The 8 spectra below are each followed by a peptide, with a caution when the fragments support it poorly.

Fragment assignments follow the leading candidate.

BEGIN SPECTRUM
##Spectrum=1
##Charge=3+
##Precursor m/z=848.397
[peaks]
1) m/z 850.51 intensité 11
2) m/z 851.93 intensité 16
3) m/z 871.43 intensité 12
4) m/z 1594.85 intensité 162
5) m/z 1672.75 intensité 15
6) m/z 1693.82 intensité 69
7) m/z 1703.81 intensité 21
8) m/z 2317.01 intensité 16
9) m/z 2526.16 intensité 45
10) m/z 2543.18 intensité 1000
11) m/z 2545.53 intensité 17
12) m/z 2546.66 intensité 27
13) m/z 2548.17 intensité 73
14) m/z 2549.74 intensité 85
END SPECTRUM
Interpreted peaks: 871.43: y8, 2317.01: y20, 1672.75: b14, 2543.18: p
Sequence: LIQFHFHW[Dioxidation]GSSDGQGSEHTVNK - long shot

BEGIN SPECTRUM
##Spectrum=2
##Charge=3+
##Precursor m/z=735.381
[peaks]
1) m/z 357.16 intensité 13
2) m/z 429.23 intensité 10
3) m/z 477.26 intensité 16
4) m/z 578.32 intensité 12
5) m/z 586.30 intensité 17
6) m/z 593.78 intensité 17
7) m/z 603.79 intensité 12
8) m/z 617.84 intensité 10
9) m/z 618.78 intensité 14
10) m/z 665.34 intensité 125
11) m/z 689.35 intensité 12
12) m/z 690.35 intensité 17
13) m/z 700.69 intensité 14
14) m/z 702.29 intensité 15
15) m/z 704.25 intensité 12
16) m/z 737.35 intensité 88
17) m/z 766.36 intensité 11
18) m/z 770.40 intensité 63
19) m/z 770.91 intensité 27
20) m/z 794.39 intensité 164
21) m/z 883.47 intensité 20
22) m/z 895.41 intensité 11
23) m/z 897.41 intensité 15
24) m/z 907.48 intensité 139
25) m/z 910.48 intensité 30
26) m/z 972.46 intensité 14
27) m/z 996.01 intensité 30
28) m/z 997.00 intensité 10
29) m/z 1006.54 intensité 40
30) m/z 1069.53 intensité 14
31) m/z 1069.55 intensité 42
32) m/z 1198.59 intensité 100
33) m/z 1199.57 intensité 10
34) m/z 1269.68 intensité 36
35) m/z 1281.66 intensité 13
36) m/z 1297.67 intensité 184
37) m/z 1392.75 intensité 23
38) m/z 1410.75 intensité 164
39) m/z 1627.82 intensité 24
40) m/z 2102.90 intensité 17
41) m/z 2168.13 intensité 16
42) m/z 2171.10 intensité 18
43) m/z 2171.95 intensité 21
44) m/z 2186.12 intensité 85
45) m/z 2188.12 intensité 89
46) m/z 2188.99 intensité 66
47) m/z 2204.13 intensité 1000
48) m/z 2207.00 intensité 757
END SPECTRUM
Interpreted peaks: 477.26: y4, 578.32: y5, 665.34: y6, 794.39: y7, 907.48: y8, 1006.54: y9, 883.47: b7, 1069.55: b8, 1198.59: b9, 1297.67: b10, 1410.75: b11, 770.40: b12^2+, 1392.75: b11-18, 2204.13: p
Sequence: LTGLHK[hydroxyisobutyryl]M[Oxidation]WEVLESTTQTK - toss-up

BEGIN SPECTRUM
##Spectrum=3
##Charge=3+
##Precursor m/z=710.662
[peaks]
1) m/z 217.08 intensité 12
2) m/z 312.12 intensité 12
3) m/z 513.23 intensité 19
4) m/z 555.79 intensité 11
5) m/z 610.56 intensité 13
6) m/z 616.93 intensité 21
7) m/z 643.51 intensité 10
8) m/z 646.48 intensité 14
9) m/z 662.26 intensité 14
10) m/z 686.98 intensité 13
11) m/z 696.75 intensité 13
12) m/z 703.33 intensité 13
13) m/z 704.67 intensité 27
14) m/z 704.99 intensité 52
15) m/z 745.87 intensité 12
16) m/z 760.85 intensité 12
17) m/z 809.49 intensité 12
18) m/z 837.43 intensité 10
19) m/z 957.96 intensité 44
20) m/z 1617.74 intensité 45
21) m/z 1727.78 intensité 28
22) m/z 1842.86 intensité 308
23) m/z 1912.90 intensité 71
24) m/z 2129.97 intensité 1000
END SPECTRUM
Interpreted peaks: 703.33: y11^2+, 760.85: y12^2+, 1617.74: y13, 1842.86: y15, 217.08: b2, 513.23: b5, 1727.78: y14-18, 704.67: p-18^3+, 704.99: p-17^3+
Sequence: TDAPQPDVK[hydroxyisobutyryl]DEEGKEEEK - long shot; or TDAPQPDVKDEEGK[hydroxyisobutyryl]EEEK - long shot
These differ only in where the modification sits.

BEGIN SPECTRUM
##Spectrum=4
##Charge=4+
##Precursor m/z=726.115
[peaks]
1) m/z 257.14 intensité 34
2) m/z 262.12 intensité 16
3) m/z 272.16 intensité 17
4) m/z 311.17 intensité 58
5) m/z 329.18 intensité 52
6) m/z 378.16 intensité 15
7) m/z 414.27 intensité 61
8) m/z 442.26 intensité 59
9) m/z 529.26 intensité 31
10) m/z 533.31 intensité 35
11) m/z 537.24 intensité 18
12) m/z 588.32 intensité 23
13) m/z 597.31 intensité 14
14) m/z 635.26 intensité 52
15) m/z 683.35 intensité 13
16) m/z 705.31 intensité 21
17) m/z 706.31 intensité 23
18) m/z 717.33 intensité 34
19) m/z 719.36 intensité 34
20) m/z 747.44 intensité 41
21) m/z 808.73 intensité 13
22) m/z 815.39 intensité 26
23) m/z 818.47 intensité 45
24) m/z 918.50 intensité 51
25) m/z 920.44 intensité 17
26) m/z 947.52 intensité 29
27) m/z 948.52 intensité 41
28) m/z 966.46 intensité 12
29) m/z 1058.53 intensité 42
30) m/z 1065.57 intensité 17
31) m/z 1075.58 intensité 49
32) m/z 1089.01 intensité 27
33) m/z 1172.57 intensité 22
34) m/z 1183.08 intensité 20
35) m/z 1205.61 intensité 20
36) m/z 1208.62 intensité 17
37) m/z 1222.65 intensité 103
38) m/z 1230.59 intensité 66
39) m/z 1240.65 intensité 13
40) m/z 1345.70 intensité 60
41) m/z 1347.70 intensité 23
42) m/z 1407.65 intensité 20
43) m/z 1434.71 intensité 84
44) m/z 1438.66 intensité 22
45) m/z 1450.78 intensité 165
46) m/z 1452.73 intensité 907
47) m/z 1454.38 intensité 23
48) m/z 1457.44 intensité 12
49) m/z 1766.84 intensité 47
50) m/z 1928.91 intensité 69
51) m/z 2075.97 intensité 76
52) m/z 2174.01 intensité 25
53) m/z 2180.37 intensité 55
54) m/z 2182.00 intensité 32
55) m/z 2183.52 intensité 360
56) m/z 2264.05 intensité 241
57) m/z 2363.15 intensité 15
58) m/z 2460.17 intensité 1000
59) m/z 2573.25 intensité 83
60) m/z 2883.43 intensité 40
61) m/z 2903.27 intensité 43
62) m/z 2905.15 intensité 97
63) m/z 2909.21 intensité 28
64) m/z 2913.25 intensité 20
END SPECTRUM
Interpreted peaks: 588.32: y4, 1928.91: y14, 2075.97: y15, 1089.01: y16^2+, 2264.05: y17, 2460.17: y19, 1230.59: y19^2+, 2573.25: y20, 329.18: b4, 442.26: b5, 311.17: b4-18, 1205.61: b12-18, 414.27: a5, 272.16: LSA internal
Sequence: GLSAIPVSTFYSQPHHK[hydroxyisobutyryl]DFDHYIR - long shot

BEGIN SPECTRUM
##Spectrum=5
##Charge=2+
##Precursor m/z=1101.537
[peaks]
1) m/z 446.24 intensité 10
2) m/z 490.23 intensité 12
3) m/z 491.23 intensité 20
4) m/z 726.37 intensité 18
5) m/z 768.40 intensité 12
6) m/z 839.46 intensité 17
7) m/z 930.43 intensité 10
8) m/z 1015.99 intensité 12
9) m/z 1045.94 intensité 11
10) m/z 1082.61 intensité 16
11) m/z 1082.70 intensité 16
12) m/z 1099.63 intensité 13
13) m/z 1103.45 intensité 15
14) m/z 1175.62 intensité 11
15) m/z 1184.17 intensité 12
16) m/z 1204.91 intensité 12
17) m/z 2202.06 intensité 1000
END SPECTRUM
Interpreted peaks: 726.37: y6, 839.46: y7, 930.43: y15^2+, 490.23: b5, 2202.06: p
Sequence: ATAVM[Oxidation]PDGQFK[hydroxyisobutyryl]DISLSEYK - long shot

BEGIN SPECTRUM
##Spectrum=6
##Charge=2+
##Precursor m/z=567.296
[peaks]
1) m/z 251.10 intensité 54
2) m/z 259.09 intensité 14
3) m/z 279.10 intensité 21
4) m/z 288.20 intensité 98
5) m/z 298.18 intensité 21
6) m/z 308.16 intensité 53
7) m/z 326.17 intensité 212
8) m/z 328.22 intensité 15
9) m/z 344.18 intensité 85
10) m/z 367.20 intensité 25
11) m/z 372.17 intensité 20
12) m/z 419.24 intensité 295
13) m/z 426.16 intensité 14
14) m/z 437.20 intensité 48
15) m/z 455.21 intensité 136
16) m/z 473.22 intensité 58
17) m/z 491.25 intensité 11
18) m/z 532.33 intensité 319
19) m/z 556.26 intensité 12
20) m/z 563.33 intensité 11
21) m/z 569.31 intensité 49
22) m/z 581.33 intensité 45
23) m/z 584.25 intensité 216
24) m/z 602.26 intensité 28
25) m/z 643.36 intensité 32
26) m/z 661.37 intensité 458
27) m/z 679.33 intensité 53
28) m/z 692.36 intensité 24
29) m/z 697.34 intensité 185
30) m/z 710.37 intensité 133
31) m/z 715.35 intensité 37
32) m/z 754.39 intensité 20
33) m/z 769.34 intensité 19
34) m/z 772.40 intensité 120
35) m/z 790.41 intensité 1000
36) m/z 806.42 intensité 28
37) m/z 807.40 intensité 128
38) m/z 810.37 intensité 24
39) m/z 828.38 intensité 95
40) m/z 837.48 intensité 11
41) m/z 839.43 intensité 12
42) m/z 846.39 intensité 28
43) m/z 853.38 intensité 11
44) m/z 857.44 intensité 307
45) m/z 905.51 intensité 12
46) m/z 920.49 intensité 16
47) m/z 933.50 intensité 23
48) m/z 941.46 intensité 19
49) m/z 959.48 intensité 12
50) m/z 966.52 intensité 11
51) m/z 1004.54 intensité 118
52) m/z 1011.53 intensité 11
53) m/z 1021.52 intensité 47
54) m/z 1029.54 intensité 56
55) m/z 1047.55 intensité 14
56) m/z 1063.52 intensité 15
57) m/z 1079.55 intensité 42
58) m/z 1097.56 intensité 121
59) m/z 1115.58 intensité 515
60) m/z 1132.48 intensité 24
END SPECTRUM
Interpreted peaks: 288.20: y2, 419.24: y3, 532.33: y4, 661.37: y5, 790.41: y6, 1004.54: y7, 344.18: b2, 473.22: b3, 602.26: b4, 715.35: b5, 846.39: b6, 959.48: b7, 643.36: y5-18, 772.40: y6-18, 326.17: b2-18, 455.21: b3-18, 584.25: b4-18, 697.34: b5-18, 828.38: b6-18, 941.46: b7-18, 259.09: EE internal, 372.17: EEL internal
Sequence: EK[hydroxyisobutyryl]EELMLR - very likely
Elemental formula: C48H84N12O17S; Theoretical neutral mass: 1132.5798 Da; Intensity explained: 64%

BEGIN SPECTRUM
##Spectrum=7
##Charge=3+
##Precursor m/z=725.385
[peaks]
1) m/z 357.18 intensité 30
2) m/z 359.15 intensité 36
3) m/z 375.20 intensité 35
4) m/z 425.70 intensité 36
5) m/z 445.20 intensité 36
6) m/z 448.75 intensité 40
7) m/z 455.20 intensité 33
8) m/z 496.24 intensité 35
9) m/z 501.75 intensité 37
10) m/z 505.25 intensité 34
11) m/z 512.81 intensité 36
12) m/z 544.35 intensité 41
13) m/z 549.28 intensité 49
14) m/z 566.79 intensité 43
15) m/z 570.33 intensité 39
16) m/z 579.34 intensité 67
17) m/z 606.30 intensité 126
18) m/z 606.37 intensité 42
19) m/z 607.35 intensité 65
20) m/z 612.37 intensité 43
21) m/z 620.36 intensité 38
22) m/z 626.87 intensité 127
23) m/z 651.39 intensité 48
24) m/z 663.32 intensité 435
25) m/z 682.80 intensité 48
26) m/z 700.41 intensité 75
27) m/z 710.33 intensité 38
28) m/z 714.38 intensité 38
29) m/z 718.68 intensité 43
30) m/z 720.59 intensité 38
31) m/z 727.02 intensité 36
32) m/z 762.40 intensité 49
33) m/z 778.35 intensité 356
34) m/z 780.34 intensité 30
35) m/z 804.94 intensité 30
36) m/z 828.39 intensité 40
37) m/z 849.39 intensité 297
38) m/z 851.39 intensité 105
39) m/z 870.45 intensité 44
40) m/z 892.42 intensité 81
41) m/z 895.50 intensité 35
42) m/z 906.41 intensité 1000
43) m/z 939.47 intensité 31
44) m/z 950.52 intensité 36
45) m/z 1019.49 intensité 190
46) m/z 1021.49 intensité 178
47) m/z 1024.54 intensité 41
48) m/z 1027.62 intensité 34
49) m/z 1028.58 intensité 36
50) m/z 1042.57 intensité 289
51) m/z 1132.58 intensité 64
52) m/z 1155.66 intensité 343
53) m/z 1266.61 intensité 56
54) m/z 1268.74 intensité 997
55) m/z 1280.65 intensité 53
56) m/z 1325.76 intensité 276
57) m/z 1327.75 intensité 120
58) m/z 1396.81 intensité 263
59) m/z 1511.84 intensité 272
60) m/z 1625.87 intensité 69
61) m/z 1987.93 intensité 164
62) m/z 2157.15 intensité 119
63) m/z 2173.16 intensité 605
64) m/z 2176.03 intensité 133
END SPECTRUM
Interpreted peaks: 549.28: y4, 606.30: y5, 663.32: y6, 778.35: y7, 849.39: y8, 906.41: y9, 1019.49: y10, 1132.58: y11, 566.79: y11^2+, 651.39: b5, 895.50: b7, 1042.57: b8, 1155.66: b9, 1268.74: b10, 1325.76: b11, 1396.81: b12, 1511.84: b13, 1625.87: b15, 804.94: b15-17^2+, 357.18: LGAD internal
Sequence: KNPPK[hydroxyisobutyryl]MLFLLGADGGC[Carbamidomethyl]ITR - likely; or K[hydroxyisobutyryl]NPPKMLFLLGADGGC[Carbamidomethyl]ITR - long shot
These differ only in where the modification sits.

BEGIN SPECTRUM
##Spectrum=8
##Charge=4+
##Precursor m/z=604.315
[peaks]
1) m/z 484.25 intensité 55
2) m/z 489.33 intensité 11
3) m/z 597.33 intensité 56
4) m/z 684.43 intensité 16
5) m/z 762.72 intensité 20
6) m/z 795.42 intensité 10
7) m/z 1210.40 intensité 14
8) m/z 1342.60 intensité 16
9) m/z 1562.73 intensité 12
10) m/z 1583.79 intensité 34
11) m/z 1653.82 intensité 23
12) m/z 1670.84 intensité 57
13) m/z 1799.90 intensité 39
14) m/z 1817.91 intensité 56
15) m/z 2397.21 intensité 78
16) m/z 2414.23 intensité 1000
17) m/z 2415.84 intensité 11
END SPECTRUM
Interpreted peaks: 484.25: y4, 597.33: y5, 1342.60: y12, 762.72: y19^3+, 684.43: b5, 1583.79: b13, 1670.84: b14, 1817.91: b15, 1653.82: b14-17, 1799.90: b15-18, 2414.23: p
Sequence: KDIIK[hydroxyisobutyryl]FLQDHGSDSFLAEHK - long shot; or K[hydroxyisobutyryl]DIIKFLQDHGSDSFLAEHK - long shot
These differ only in where the modification sits.

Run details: The sample under study is from Mus musculus. The digest was prepared with trypsin. Spectra were acquired on timsTOF Pro. Note that fragments of known charge are reported as if singly charged.